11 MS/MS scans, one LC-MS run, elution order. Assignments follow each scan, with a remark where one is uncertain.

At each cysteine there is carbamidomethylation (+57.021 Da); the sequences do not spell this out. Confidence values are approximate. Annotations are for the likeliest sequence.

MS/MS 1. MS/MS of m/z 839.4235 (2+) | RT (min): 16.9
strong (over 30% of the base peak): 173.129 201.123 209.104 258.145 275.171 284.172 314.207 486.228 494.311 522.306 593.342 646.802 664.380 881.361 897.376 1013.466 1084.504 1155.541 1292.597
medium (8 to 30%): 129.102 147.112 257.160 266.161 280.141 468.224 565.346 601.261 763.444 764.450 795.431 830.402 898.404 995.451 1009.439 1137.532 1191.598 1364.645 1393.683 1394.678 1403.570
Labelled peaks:
- y1-H2O, 129.102
- y1, 147.112
- a2, 173.129
- b2, 201.123
- AH internal, 209.104
- y2-H2O, 266.161
- AHA internal, 280.141
- y2, 284.172
- b3, 314.207
- y4-H2O, 468.224
- y4, 486.228
- a5, 494.311
- b5, 522.306
- a6, 565.346
- b6, 593.342
- y5, 601.261
- y12^2+, 646.802
- b7, 664.380
- b8, 763.444
- b8 isotope, 764.450
- parent-NH3^2+, 830.402
- y8-NH3, 897.376
- y9-H2O, 995.451
- y9, 1013.466
- y10, 1084.504
- y11-H2O, 1137.532
- y11, 1155.541
- b12, 1191.598
- y12, 1292.597
- b14, 1393.683
- b14 isotope, 1394.678
Likeliest peptide: SLLAHAAVQNADSDHK at M+1 (confident)
Molecular formula: C70H113N23O25
Intensity explained: 85%
Cleavages seen: 11 of 15
Protein match: Oxidoreductase NAD-binding domain protein (HMP0721_1770, E6MID5)
Order not fixed by the main ion series: S1-L2, Q9-A11, S13-D14

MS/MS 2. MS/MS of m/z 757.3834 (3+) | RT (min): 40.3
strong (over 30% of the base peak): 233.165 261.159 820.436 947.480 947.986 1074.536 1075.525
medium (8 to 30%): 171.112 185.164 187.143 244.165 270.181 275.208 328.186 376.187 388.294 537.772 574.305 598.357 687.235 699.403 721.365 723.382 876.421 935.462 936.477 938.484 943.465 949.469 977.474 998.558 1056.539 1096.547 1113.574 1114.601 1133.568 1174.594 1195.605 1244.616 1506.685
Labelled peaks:
- a2, 233.165
- b2, 261.159
- y2, 275.208
- b3, 376.187
- y3, 388.294
- y9^2+, 537.772
- PPLHEF internal, 721.365
- PLHEFV internal, 723.382
- b7, 820.436
- y7, 876.421
- y16-H2O^2+, 938.484
- y16^2+, 947.480
- y16^2+ isotope, 947.986
- b8, 949.469
- y8, 977.474
- y9-H2O, 1056.539
- y9, 1074.536
- b9, 1096.547
- b10, 1195.605
Likeliest peptide: FLDPPLHEFVPTDEEDIKK at M+1 (confident)
Molecular formula: C105H157N23O33
Intensity explained: 65%
Cleavages seen: 10 of 18
Protein match: Pyruvate, phosphate dikinase (ppdK, E6MEY3)
Order not fixed by the main ion series: F1-L2, P4-H7, D13-D16

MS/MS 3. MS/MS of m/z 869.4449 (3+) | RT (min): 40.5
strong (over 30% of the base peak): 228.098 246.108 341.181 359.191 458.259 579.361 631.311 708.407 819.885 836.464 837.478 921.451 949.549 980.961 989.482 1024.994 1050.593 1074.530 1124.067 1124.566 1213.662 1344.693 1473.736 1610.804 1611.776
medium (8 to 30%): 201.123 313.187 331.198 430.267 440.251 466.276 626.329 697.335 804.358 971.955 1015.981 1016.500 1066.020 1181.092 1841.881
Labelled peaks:
- SL internal, 201.123
- b3-H2O, 228.098
- b3, 246.108
- a4, 331.198
- b4-H2O, 341.181
- b4, 359.191
- a5, 430.267
- b5-H2O, 440.251
- b5, 458.259
- y3, 466.276
- y4, 579.361
- b12^2+, 631.311
- y5, 708.407
- b15-H2O^2+, 819.885
- y6, 836.464
- y7, 949.549
- y15-NH3^2+, 980.961
- y15^2+, 989.482
- y16-H2O^2+, 1015.981
- y16^2+, 1024.994
- y8, 1050.593
- y17-NH3^2+, 1066.020
- y17^2+, 1074.530
- y18^2+, 1124.067
- y18^2+ isotope, 1124.566
- y9, 1213.662
- y10, 1344.693
- y11, 1473.736
- y12, 1610.804
Likeliest peptide: TGSLVVAHTEHEMYTLQELYKR at M+1 (confident)
Molecular formula: C115H181N31O36S
Intensity explained: 84%
Cleavages seen: 15 of 21
Protein match: FAD dependent oxidoreductase (HMP0721_2298, E6MJW3)
Order not fixed by the main ion series: T1-S3, H8-E10, Y20-R22

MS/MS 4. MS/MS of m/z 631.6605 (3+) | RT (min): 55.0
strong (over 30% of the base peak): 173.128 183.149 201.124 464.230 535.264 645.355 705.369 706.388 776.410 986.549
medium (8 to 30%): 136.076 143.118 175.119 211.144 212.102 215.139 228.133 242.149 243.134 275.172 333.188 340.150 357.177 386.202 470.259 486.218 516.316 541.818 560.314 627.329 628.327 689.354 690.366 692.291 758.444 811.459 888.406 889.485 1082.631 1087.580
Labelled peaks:
- a2, 173.128
- y1, 175.119
- PL-CO internal, 183.149
- b2, 201.124
- PL internal, 211.144
- LT internal, 215.139
- LAG internal, 242.149
- y3, 333.188
- y4, 464.230
- b5-H2O, 486.218
- y5, 535.264
- b7, 692.291
- y7, 705.369
- y8, 776.410
- b9-H2O, 888.406
- y9, 889.485
- y10, 986.549
- y11, 1087.580
Likeliest peptide: SIDTSMGLTPLAGLAMGTR at M+1 (confident)
Molecular formula: C79H138N22O27S2
Intensity explained: 63%
Cleavages seen: 11 of 18
Protein match: Acetate kinase (ackA, E6MEM9)
Order not fixed by the main ion series: S1-I2, D3-G7, G13-L14, G17-T18

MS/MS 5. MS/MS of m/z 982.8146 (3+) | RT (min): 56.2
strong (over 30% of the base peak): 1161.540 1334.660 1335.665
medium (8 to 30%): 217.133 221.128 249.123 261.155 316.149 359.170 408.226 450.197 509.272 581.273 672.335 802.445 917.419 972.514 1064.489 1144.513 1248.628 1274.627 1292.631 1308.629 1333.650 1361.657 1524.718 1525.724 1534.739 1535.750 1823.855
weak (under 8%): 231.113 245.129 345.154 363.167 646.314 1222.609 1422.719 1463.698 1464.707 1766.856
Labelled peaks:
- PF-CO internal, 217.133
- a2, 221.128
- b2-H2O, 231.113
- PF internal, 245.129
- b2, 249.123
- y2, 261.155
- b3-H2O, 345.154
- PFN internal, 359.170
- b3, 363.167
- y3, 408.226
- b4, 450.197
- y4, 509.272
- y9^2+, 581.273
- b6, 646.314
- y5, 672.335
- y7, 917.419
- y8, 1064.489
- y9-NH3, 1144.513
- y9, 1161.540
- y21^2+, 1248.628
- y10, 1274.627
- b12, 1308.629
- y11, 1361.657
- y12, 1524.718
- y12 isotope, 1525.724
- y14, 1766.856
- y15, 1823.855
Likeliest peptide: FTNSPVANYKGELYSLPFNMYTFNK at M+1 (confident)
Molecular formula: C138H197N31O39S
Intensity explained: 71%
Cleavages seen: 17 of 24
Protein match: UDP-galactopyranose mutase (glf, E6MFA2)
Order not fixed by the main ion series: F1-T2, P5-V6, A7-K10, N19-M20, N24-K25

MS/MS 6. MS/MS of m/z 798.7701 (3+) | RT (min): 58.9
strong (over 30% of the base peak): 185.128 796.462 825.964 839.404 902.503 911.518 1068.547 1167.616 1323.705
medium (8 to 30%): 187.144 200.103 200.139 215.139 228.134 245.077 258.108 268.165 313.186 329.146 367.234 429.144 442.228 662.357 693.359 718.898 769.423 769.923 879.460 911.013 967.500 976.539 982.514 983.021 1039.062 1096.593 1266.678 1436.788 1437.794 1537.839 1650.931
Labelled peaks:
- b2, 185.128
- LT-CO internal, 187.144
- AQ internal, 200.103
- LT internal, 215.139
- QE internal, 258.108
- b3, 313.186
- AQE internal, 329.146
- b4, 442.228
- y12^2+, 662.357
- y13^2+, 718.898
- y14^2+, 769.423
- y14^2+ isotope, 769.923
- y15^2+, 825.964
- y7, 839.404
- y17-NH3^2+, 902.503
- y17^2+, 911.013
- y17^2+ isotope, 911.518
- y8, 967.500
- y18^2+, 976.539
- y9, 1068.547
- y10, 1167.616
- y11, 1266.678
- y12, 1323.705
- y13, 1436.788
- y13 isotope, 1437.794
- y14, 1537.839
- y15, 1650.931
Likeliest peptide: IAQEMGILTIGVVTKPFSFEGR at M+1 (confident)
Molecular formula: C109H177N27O31S
Intensity explained: 76%
Cleavages seen: 13 of 21
Protein match: Cell division protein FtsZ (ftsZ, E6MGC4)
Order not fixed by the main ion series: I1-A2, G6-I7, P16-R22

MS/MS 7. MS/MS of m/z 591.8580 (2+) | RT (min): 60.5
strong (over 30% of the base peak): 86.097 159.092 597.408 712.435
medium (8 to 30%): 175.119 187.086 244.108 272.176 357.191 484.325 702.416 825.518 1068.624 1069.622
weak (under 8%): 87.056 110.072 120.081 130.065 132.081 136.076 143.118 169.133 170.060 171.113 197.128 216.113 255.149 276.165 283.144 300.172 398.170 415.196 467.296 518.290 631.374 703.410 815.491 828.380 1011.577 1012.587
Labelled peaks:
- imm L/I, 86.097
- a2, 143.118
- imm W, 159.092
- PV-CO internal, 169.133
- b2, 171.113
- y1, 175.119
- PV internal, 197.128
- GW-CO internal, 216.113
- GW internal, 244.108
- WL-CO internal, 272.176
- WL internal, 300.172
- b3, 357.191
- WLD internal, 415.196
- y4-NH3, 467.296
- y4, 484.325
- y5, 597.408
- y6, 712.435
- y7, 825.518
- y9, 1068.624
- y9 isotope, 1069.622
Likeliest peptide: LGWLDLPVLR at M+1 (confident)
Molecular formula: C57H92N14O13
Intensity explained: 84%
Cleavages seen: 7 of 9
Protein match: Adenylosuccinate synthetase (purA, E6MJV0)
Order not fixed by the main ion series: P7-L9

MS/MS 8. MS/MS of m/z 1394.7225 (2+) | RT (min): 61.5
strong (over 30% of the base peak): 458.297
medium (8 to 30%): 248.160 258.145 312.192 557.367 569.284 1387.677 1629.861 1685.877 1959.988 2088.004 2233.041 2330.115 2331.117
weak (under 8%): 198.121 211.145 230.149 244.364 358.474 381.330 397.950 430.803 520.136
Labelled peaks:
- PI internal, 211.145
- a3, 230.149
- y2, 248.160
- b3, 258.145
- PIT internal, 312.192
- y4, 458.297
- DECD internal, 520.136
- y5, 557.367
Likeliest peptide: SGLLDTIEDNTKLLDECDVVVPITK at M+1 (doubtful); or SGLLDTIEDN[Deamidated]TKLLDECDVVVPITK (doubtful)
Either deamidation, or the instrument picked a heavier isotope.

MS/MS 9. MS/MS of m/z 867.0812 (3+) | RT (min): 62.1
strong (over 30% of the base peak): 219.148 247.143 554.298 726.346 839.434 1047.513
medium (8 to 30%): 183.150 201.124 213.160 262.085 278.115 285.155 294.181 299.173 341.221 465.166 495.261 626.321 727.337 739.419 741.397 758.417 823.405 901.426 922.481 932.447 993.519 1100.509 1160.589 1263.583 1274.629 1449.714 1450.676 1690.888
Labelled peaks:
- a2, 219.148
- b2, 247.143
- NM[Oxidation] internal, 262.085
- YN internal, 278.115
- VNA internal, 285.155
- y2, 294.181
- AAGV internal, 299.173
- YADD internal, 465.166
- y4, 554.298
- y6, 726.346
- b8-NH3, 741.397
- b8, 758.417
- y7, 839.434
- y9, 1100.509
- y10, 1263.583
Likeliest peptide: FVVNAAGVYADDIYNM[Oxidation]IGDPYFK at M+1 (fairly confident)
Molecular formula: C121H172N26O36S
Intensity explained: 54%
Cleavages seen: 8 of 22
Protein match: FAD dependent oxidoreductase (HMP0721_2298, E6MJW3)
Order not fixed by the main ion series: F1-V2, V3-V8, Y9-I13, N15-M16, G18-D19, P20-Y21, F22-K23

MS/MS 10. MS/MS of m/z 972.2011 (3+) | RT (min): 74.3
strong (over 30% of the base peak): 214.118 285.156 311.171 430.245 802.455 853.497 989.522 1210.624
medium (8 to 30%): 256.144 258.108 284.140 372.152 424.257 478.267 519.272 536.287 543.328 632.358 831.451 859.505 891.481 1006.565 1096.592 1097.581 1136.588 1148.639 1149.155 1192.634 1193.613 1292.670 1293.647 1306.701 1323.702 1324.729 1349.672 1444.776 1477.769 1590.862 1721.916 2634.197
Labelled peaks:
- b2, 214.118
- PW-CO internal, 256.144
- AAD internal, 258.108
- PW internal, 284.140
- b3, 285.156
- PVN internal, 311.171
- NAAD internal, 372.152
- PVNI internal, 424.257
- y3, 430.245
- y4, 543.328
- y7, 853.497
- y10, 1096.592
- y11, 1210.624
- y12, 1323.702
- y16, 1721.916
Likeliest peptide: VNAADFPLLLHVDAIINGGEPVNIPWK at M+2 (fairly confident)
Molecular formula: C136H210N34O37
Intensity explained: 54%
Cleavages seen: 9 of 26
Protein match: Glycerol-3-phosphate dehydrogenase (HMP0721_1682, E6MHX7)
Order not fixed by the main ion series: V1-N2, A4-H11, V12-I15, G18-E20, P21-N23, P25-K27

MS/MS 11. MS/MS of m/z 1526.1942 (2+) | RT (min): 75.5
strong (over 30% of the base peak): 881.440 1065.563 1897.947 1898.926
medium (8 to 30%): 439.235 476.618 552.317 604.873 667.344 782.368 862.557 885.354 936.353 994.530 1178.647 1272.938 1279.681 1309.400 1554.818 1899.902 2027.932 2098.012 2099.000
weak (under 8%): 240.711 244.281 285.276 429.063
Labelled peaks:
- y3, 439.235
- y4, 552.317
- y5, 667.344
- y6, 782.368
- y7, 881.440
- b8-NH3, 936.353
- y8, 994.530
- y9, 1065.563
- y10, 1178.647
- y11, 1279.681
- y13, 1554.818
- y16, 1897.947
- y18, 2098.012
- y18 isotope, 2099.000
Likeliest peptide: AVYDNM[Oxidation]NEAEPMDQFTLAIVDDLTYR at M+1 (fairly confident)
Molecular formula: C132H200N32O47S2
Intensity explained: 60%
Cleavages seen: 12 of 25
Protein match: Pyruvate:ferredoxin oxidoreductase (nifJ, E6MEU9)
Order not fixed by the main ion series: A1-E8, A9-E10, P11-D13, Q14-F15, T24-R26

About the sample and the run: Species in the dataset: Anaerostipes caccae and Pseudoramibacter alactolyticus. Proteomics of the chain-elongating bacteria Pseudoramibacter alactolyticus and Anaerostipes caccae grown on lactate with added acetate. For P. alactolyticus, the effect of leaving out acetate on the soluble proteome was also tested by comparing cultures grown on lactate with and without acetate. Recorded for this sample: material: cells; time: mid-exponential phase. Digestion of the proteins employed trypsin. Run on Q Exactive, fragmented with HCD.